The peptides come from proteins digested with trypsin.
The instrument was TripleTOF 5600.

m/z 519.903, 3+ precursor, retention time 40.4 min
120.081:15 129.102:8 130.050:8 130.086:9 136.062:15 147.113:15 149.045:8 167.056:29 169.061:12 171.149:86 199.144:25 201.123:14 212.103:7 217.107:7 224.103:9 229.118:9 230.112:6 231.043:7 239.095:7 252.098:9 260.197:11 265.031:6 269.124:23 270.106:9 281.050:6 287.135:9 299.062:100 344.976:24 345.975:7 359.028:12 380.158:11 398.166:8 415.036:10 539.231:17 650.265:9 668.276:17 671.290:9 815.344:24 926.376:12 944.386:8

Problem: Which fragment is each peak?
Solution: [(120.081, "imm. F"), (129.102, "y1-H2O"), (130.086, "y1-NH3"), (147.113, "y1"), (171.149, "a2"), (199.144, "b2"), (260.197, "y2"), (269.124, "internal GTQ-H2O"), (287.135, "internal GTQ"), (650.265, "y3-H2O"), (668.276, "y3"), (926.376, "y5-H2O"), (944.386, "y5")]

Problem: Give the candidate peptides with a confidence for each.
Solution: VVEGTQFEC[Glutathione]LK
Posterior probability: 0.85